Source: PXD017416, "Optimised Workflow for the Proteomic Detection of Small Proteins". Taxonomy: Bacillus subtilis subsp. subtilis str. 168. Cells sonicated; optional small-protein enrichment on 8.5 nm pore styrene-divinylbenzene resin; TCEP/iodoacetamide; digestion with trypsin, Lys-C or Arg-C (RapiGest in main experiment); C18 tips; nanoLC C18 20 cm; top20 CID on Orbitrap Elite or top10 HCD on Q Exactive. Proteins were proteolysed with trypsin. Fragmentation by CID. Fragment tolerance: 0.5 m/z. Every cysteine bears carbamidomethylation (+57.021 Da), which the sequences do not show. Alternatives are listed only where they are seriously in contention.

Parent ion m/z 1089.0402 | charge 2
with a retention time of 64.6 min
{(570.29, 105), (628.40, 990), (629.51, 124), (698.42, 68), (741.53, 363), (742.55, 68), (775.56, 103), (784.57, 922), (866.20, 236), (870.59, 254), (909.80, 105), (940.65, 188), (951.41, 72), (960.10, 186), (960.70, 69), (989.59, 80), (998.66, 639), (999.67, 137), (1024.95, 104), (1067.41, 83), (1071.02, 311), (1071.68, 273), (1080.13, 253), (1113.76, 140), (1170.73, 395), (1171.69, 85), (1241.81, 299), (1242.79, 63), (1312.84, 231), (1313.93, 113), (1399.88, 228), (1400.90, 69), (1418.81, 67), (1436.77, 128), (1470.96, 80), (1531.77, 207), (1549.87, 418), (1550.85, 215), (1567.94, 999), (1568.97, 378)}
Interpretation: EETSYPASAAGDKEIPVTGVR
Confidence: near certain
Chemical formula: C93H149N25O35
Theoretical neutral mass: 2176.0648 Da
Explained intensity: 88%
Source protein: Lipoamide acyltransferase component of branched-chain alpha-keto acid dehydrogenase complex (bfmBB, P37942)
Position in protein: 183-203
Precursor neutral mass: 2176.066 Da
Marked peaks: 1567.94 (y16), 628.40 (y6), 784.57 (y16^2+), 998.66 (y9), 1549.87 (b15), 1170.73 (y11), 1568.97 (y16 13C), 741.53 (y7), 1241.81 (y12), 870.59 (y8), 1080.13 (precursor-H2O^2+), 866.20 (y17^2+), 1312.84 (y13), 1399.88 (y14), 1550.85 (b15 13C), 1531.77 (b15-H2O), 960.10 (y19^2+), 1113.76 (y10), 999.67 (y9 13C), 1436.77 (b14), 629.51 (y6 13C), 1313.93 (y13 13C), 909.80 (y18^2+), 1024.95 (y20^2+), 775.56 (b15^2+ or y16-H2O^2+), 1171.69 (y11 13C), 1470.96 (y15), 989.59 (b10-H2O), 1400.90 (y14 13C), 742.55 (y7 13C), 1418.81 (b14-H2O), 1242.79 (y12 13C)